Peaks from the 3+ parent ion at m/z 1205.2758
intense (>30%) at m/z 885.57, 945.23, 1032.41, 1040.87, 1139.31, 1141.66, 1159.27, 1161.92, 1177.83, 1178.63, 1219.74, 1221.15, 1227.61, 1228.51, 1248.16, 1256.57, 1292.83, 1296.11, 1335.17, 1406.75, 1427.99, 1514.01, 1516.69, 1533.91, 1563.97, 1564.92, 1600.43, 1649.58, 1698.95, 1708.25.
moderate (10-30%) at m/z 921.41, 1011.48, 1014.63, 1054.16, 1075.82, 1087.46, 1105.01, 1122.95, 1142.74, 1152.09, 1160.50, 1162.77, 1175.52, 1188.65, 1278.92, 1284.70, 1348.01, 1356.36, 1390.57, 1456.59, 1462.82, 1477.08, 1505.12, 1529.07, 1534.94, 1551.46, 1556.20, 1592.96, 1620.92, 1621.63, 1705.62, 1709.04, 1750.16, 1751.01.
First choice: unassigned

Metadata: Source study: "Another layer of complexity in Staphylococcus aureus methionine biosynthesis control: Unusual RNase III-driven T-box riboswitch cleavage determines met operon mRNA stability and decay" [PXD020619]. Material from Staphylococcus aureus subsp. aureus str. Newman was analysed. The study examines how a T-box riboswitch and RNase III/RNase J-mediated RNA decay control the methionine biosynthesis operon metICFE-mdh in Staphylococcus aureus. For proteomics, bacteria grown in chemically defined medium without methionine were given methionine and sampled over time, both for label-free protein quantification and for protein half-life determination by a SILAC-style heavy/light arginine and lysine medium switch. Experimental condition: strain: Newman; material: cells; medium: chemically defined medium without methionine; treatment: methionine addition after methionine deprivation; dose: 10 mM methionine; time: 240 min after methionine addition; method: Orbitrap Elite, label-free. Proteolysis: trypsin. MS2 fragmentation method: CID. Fragment tolerance: 0.5 m/z.